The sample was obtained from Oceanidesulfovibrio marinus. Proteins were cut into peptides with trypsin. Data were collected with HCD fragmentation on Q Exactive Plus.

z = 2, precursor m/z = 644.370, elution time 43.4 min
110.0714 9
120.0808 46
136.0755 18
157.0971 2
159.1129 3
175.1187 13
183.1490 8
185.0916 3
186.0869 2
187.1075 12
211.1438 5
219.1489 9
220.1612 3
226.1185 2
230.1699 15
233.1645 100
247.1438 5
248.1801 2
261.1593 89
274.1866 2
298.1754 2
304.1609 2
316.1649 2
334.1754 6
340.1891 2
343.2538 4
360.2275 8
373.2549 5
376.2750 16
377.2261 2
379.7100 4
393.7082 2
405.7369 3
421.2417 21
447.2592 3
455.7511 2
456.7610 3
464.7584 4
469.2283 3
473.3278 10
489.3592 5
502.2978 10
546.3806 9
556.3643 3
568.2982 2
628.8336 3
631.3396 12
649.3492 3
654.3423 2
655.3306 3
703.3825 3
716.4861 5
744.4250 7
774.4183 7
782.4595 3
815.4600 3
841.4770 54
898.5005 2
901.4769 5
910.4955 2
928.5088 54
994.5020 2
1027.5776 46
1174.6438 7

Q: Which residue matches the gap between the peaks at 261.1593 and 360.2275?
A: The gap amounts to 99.0682; the matching residue is valine (V) at residue mass 99.0684.

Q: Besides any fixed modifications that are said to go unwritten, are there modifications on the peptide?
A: No modifications to list.

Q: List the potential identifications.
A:
1. IFVSPIEEVVR (confidence 99%)

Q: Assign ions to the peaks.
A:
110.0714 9 none
120.0808 46 imm(F)
136.0755 18 none
157.0971 2 SP-CO internal
159.1129 3 VS-CO internal
175.1187 13 y1
183.1490 8 PI-CO internal
185.0916 3 SP internal
186.0869 2 none
187.1075 12 VS internal
211.1438 5 PI internal
219.1489 9 FV-CO internal
220.1612 3 none
226.1185 2 none
230.1699 15 none
233.1645 100 a2
247.1438 5 FV internal
248.1801 2 none
261.1593 89 b2
274.1866 2 y2
298.1754 2 SPI internal
304.1609 2 none
316.1649 2 FVS-H2O internal
334.1754 6 FVS internal
340.1891 2 PIE internal
343.2538 4 none
360.2275 8 b3
373.2549 5 y3
376.2750 16 none
377.2261 2 none
379.7100 4 none
393.7082 2 none
405.7369 3 none
421.2417 21 y7^2
447.2592 3 b4
455.7511 2 y8-H2O^2
456.7610 3 none
464.7584 4 y8^2
469.2283 3 PIEE internal
473.3278 10 none
489.3592 5 none
502.2978 10 y4
546.3806 9 none
556.3643 3 none
568.2982 2 PIEEV internal
628.8336 3 none
631.3396 12 y5
649.3492 3 none
654.3423 2 none
655.3306 3 none
703.3825 3 none
716.4861 5 none
744.4250 7 y6
774.4183 7 none
782.4595 3 none
815.4600 3 none
841.4770 54 y7
898.5005 2 none
901.4769 5 none
910.4955 2 y8-H2O
928.5088 54 y8
994.5020 2 none
1027.5776 46 y9
1174.6438 7 y10

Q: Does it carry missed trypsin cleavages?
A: There are none.